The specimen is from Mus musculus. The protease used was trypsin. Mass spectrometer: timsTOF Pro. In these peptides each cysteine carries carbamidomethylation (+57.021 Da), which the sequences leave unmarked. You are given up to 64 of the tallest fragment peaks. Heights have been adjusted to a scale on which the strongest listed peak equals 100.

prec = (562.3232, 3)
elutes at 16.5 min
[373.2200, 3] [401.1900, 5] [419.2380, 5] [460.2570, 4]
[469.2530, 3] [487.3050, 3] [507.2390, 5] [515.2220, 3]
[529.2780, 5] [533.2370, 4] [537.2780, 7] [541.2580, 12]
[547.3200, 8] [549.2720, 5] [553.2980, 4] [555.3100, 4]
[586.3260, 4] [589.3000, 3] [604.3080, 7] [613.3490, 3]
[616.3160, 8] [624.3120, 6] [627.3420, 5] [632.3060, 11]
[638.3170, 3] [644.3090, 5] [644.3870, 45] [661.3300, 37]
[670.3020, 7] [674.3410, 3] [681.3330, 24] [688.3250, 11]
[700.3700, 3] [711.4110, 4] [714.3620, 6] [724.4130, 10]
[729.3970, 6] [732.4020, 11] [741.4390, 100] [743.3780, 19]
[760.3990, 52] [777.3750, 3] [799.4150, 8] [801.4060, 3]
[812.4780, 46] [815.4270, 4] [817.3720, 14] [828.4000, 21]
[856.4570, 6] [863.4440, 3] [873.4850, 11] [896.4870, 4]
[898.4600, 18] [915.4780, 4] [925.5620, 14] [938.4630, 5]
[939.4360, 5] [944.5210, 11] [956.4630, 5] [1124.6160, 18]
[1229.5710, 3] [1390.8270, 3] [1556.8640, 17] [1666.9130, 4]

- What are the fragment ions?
  373.2200 b3+, 419.2380 y3+, 460.2570 b4+, 529.2780 b5-H2O+, 533.2370 int PFSSN, 613.3490 y11++, 632.3060 int PFSSNV, 644.3090 b6-NH3+, 644.3870 y5+, 661.3300 b6+, 724.4130 y6-NH3+, 732.4020 a7+, 741.4390 y6+, 743.3780 b7-NH3+, 760.3990 b7+, 812.4780 y7+, 856.4570 b8-NH3+, 873.4850 b8+, 925.5620 y8+, 944.5210 b9+, 1556.8640 y14+

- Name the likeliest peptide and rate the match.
  KPFSSNVIAPPKFPR [99%]

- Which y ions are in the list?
  y3, y5, y6, y7, y8, y11 and y14.

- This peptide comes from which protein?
  Cytoplasmic polyadenylation element-binding protein 3 (Cpeb3, Q7TN99), residues 295 to 309.

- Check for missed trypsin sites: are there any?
  Uncut after K12; total 1.